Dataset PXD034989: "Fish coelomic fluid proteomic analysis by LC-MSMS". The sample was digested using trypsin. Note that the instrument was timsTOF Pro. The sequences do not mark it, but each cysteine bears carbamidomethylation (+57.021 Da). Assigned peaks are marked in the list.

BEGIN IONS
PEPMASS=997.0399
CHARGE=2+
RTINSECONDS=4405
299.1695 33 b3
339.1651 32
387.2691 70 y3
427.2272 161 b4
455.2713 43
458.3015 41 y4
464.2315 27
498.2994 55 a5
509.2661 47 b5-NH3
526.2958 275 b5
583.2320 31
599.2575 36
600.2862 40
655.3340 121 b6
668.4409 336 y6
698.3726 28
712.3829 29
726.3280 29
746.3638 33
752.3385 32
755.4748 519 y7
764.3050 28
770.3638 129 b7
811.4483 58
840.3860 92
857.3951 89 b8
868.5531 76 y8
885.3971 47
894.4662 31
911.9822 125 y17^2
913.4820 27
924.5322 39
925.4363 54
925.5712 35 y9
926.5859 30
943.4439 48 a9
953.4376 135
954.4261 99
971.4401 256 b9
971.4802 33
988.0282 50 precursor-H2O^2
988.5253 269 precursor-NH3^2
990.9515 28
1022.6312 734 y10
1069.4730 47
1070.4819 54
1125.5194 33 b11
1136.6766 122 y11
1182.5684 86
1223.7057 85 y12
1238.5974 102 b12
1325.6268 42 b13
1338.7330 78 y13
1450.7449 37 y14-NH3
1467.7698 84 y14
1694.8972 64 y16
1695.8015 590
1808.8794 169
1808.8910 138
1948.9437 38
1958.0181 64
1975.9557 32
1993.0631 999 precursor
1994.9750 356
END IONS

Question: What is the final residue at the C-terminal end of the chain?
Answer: R (arginine).

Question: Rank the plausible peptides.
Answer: AVQQVEDSNPGLSPLALVR 99%